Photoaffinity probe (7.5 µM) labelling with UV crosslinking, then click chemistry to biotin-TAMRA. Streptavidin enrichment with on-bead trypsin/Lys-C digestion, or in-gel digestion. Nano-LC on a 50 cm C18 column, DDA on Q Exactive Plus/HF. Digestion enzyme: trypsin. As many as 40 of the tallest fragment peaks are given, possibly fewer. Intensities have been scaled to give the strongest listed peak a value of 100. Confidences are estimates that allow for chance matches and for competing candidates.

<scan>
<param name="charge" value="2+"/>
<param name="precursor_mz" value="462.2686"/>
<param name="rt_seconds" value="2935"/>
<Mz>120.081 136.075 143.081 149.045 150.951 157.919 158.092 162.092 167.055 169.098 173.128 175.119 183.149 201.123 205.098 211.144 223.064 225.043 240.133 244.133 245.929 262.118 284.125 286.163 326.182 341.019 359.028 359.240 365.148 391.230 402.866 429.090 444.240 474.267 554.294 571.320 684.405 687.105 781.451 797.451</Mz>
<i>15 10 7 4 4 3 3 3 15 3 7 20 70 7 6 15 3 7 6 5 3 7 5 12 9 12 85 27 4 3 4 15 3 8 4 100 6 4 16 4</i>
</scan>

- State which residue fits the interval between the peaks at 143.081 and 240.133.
  The separation is 97.052, consistent with proline (P) at residue mass 97.053.

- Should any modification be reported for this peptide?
  Modifications to report: none.

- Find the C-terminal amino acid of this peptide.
  Arginine [R].

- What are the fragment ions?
  143.08 [b2]; 158.09 [y1-NH3]; 175.12 [y1]; 240.13 [b3]; 284.13 [int PDA]; 286.16 [y5++]; 359.24 [y3]; 391.23 [y7++]; 474.27 [y4]; 554.29 [y5-NH3]; 571.32 [y5]; 684.41 [y6]; 781.45 [y7]

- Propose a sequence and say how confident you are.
  AAPLPDALR
ID confidence: confident, 99%

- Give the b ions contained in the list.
  b2 and b3.